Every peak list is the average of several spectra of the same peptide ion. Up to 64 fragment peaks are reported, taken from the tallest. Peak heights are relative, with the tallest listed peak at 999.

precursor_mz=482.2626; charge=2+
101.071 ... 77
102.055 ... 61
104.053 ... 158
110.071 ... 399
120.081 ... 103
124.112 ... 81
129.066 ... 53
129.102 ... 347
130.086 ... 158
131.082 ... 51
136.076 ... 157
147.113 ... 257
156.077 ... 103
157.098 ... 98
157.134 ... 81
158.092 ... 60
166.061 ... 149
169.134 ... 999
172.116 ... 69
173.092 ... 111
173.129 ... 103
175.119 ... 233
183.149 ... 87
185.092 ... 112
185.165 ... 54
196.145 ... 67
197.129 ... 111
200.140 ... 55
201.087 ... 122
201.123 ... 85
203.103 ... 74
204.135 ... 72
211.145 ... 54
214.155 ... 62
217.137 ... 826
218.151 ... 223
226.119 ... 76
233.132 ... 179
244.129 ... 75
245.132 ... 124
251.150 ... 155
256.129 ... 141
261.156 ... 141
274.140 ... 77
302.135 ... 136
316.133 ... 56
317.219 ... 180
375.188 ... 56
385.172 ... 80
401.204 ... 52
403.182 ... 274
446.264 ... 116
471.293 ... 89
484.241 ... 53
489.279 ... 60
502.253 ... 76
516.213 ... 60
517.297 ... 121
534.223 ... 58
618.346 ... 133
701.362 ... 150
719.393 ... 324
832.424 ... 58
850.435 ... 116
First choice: IMTTAEVAK
Confidence: 99%
Molecular formula: C41H74N10O14S
Theoretical neutral mass: 962.5107 Da
Matched intensity: 44%
Bond coverage: 8 of 8
Protein's organism: Escherichia coli
Interpreted peaks:
- y1 +K, 147.113
- y2 +A, 218.151
- y3 +V, 317.219
- y4 +E, 446.264
- y5 +A, 517.297
- y6 +T, 618.346
- y7 +T, 719.393
- y8 +M, 850.435
- b2 +IM, 245.132
- y1-H2O, 129.102
- y1-NH3, 130.086
- y2-H2O, 200.140
- y2-NH3, 201.123
- y8-H2O, 832.424
- a2, 217.137
- int(TTA-H2O), 256.129
- int(TTA), 274.140
- int(TAE), 302.135
- int(TAEV), 401.204
- int(TTAE), 403.182
- immonium E, 102.055
- immonium M, 104.053

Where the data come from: The sample was obtained from Escherichia coli. Method used for fragmentation: HCD.